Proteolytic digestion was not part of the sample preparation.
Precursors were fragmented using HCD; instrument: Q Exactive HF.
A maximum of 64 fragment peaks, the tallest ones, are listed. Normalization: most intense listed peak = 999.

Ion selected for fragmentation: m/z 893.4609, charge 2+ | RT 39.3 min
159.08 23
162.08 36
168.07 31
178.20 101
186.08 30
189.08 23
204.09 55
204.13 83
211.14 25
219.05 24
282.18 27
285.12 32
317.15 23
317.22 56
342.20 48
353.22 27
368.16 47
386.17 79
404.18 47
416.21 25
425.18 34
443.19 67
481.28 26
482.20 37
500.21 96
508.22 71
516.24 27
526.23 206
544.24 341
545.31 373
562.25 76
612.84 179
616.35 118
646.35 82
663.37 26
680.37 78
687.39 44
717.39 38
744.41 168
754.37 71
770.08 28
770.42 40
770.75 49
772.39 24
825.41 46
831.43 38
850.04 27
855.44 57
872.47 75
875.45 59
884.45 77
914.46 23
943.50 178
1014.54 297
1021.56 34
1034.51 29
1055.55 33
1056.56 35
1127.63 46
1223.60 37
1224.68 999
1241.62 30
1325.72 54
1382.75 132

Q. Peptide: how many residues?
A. It has 20 residues.

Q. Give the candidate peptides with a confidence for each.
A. GTSGTGTPIAAQGAAPMLGK
Estimated probability: 99%
Other contenders: -

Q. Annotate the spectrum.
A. 159.08: b2; 204.13: y2; 211.14: internal-PI; 282.18: internal-PIA; 285.12: b4-H2O; 317.15: internal-GTGT; 317.22: y3; 353.22: internal-PIAA; 386.17: b5-H2O; 404.18: b5; 443.19: b6-H2O; 481.28: internal-PIAAQ; 544.24: b7-H2O; 545.31: y5; 562.25: b7; 612.84: y13^2; 616.35: y6; 663.37: y14^2; 687.39: y7; 744.41: y8; 754.37: b9-H2O; 772.39: b9; 825.41: b10-H2O; 855.44: y9-NH3; 872.47: y9; 884.45: precursor-H2O^2; 914.46: b11; 943.50: y10; 1014.54: y11; 1127.63: y12; 1223.60: b15-H2O; 1224.68: y13; 1241.62: b15; 1325.72: y14; 1382.75: y15